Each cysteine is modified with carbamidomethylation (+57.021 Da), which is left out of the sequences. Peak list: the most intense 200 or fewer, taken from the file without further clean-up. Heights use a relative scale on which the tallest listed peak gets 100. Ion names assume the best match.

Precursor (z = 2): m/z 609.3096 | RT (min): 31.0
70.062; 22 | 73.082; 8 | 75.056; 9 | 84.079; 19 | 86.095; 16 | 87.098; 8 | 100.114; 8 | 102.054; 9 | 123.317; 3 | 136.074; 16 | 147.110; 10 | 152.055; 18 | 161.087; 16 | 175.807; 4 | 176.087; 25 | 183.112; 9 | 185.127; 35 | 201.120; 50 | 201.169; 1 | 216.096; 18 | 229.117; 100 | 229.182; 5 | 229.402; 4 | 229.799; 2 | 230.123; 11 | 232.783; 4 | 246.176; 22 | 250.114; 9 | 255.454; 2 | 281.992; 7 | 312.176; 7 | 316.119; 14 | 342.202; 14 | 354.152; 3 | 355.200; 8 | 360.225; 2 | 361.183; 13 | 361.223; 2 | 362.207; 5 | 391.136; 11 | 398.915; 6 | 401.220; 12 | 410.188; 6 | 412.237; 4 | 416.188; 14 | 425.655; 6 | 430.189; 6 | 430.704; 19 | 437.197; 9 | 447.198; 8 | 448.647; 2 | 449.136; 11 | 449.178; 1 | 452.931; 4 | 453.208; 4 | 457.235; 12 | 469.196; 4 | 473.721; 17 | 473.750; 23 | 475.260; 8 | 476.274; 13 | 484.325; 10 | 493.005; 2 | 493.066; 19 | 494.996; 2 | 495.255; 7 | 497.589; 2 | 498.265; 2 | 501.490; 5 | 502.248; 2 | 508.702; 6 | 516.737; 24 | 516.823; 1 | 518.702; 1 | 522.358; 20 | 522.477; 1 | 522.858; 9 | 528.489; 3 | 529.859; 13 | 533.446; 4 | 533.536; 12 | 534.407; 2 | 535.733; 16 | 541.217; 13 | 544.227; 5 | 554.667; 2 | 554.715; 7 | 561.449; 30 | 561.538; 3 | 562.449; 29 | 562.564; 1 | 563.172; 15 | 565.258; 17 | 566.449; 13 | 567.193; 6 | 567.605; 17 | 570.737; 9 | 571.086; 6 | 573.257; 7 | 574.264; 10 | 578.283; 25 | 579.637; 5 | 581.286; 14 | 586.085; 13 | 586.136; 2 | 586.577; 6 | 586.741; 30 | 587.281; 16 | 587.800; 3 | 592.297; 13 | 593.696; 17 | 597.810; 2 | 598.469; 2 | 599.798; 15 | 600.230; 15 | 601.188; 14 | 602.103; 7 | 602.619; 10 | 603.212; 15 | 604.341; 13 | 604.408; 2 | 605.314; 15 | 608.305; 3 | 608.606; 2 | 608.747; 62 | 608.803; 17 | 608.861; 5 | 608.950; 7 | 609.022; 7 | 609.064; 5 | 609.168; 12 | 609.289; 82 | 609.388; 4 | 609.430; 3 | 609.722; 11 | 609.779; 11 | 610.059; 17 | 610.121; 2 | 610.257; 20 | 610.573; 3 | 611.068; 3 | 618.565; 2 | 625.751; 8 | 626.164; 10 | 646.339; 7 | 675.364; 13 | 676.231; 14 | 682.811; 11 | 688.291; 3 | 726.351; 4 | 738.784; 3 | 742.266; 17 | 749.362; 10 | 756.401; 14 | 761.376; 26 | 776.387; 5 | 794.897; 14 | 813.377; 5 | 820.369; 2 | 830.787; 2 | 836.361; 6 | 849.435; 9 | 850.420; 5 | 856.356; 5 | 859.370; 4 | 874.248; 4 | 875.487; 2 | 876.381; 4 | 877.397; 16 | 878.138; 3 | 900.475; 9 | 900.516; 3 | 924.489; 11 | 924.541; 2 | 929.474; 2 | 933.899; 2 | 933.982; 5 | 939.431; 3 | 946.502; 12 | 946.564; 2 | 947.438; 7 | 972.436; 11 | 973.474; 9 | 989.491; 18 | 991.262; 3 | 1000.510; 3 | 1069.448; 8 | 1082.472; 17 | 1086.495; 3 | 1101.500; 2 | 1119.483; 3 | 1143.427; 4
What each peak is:
147.11 y1 +K
761.38 y7
989.49 y9 +ID
495.26 y9²⁺
229.12 b2 +VE
342.20 b3 +I
457.24 b4 +D
972.44 b9
859.37 y8-NH3
430.19 y8-NH3²⁺
1101.50 y10-NH3
201.12 a2
84.08 Imm-K-NH3
86.10 Imm-L/I
102.05 Imm-E
Possible identities:
  VEIDGK[Carbamyl]DGDVK | 80%
  VEIDGKDGDVK[Carbamyl] | 5%
Same sequence; the site is what is uncertain.
Precursor neutral mass: 1216.605 Da

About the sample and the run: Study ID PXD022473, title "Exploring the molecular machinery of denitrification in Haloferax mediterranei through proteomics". The sample comes from Haloferax mediterranei ATCC 33500. Sample details: strain: R-4 (ATCC 33500); material: membrane fraction (detergent micelles); genotype: wild type; treatment: anaerobic with 50 mM nitrate (denitrifying); time: 6 days anaerobic incubation; medium: 20% salt water with 0.5% yeast extract; extract: Triton X-100 solubilised membrane proteins; method: reversed-phase peptide LC, positive ESI QTOF, Auto MS/MS. Peptides were generated by digestion with trypsin. These are CID spectra.